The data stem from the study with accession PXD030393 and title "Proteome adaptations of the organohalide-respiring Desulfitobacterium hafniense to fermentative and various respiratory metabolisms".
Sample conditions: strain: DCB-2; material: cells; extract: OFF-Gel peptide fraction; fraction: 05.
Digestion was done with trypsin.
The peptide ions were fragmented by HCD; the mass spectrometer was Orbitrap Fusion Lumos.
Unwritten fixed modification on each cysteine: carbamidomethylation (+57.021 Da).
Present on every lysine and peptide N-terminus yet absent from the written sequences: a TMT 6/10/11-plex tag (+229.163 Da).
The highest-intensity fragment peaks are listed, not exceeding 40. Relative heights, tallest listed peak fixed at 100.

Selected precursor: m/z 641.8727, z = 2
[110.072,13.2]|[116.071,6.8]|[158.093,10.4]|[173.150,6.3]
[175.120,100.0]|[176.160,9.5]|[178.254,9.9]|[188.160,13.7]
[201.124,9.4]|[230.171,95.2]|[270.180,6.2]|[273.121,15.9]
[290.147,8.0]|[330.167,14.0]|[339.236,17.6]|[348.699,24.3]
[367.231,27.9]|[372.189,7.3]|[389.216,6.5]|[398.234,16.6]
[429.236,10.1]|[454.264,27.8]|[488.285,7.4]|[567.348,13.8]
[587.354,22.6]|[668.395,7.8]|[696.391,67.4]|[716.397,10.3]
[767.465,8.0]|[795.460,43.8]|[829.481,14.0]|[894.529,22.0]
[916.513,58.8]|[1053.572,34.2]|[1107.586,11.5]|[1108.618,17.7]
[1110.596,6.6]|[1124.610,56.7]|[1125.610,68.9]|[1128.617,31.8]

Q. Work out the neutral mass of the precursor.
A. First m/z − 1.00728, then × 2: 1281.731 Da.

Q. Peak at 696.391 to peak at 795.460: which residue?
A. Here the gap is 99.069, a match for valine (V) with its residue mass of 99.068.

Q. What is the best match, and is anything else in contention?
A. HSIEVVVDR - 99%

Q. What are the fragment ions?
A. y1 = 175.120; whole tag = 230.171; b4 = 696.391; y8 = 916.513; b5 = 795.460; b1 = 367.231; b2 = 454.264; b4^2 = 348.699; y5 = 587.354; b6 = 894.529; b8 = 1108.618; a1 = 339.236; b5^2 = 398.234; y2-NH3 = 273.121; int. SIE = 330.167; y7 = 829.481; b3 = 567.348; immonium H = 110.072; y1-NH3 = 158.093; y6 = 716.397; int. SIEV = 429.236; int. SI = 201.124; y2 = 290.147; a5 = 767.465; a4 = 668.395; y4 = 488.285; y3-NH3 = 372.189; y3 = 389.216

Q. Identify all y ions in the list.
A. y1, y2, y3, y4, y5, y6, y7 and y8.

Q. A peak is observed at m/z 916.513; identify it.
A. At m/z 916.513: y8, corresponding to the last 8 residues (SIEVVVDR), charge 1+.

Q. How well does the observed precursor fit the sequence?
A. Theory gives m/z 641.8695; the error is then +5.0 ppm.

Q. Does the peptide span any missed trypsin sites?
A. It has none.